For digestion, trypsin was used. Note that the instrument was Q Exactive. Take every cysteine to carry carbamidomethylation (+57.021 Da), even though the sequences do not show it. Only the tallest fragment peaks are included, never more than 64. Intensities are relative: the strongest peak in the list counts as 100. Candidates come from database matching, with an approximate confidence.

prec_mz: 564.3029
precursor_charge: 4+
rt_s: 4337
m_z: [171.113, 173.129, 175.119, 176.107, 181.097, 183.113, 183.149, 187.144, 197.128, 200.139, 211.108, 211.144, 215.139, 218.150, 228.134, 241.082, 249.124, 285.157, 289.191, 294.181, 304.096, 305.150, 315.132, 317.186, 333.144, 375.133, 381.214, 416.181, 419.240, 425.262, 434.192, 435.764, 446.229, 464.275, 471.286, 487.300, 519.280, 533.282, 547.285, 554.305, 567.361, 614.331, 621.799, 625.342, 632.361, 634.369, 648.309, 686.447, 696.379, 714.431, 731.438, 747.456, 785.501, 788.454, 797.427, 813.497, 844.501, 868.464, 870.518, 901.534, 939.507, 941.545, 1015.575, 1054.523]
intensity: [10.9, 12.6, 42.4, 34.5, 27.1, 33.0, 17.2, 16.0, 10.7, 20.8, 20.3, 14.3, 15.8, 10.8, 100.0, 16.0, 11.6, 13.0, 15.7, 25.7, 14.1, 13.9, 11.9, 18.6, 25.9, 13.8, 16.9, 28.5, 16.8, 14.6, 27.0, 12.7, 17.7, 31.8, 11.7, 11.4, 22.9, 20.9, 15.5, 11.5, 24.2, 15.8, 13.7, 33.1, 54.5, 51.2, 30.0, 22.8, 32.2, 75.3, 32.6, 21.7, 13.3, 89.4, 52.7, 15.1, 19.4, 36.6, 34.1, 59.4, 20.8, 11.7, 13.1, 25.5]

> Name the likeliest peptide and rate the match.
SLRPLFVGAAGMDAATAAEHIR
Estimated confidence: high

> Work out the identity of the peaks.
173.129 [a2] | 175.119 [y1] | 183.113 [b2-H2O] | 228.134 [VGA internal] | 304.096 [GMD internal] | 375.133 [AGMD internal] | 425.262 [y3] | 435.764 [b8++] | 471.286 [b9++] | 554.305 [y4] | 567.361 [b5] | 621.799 [y12++] | 625.342 [y5] | 648.309 [y13-H2O++] | 696.379 [y6] | 714.431 [b6] | 785.501 [a7] | 797.427 [y7] | 813.497 [b7] | 868.464 [y8] | 870.518 [b8] | 939.507 [y9] | 1054.523 [y10]

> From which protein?
Endonuclease V (MXAN_7049, Q1CWR1), residues 121 to 142.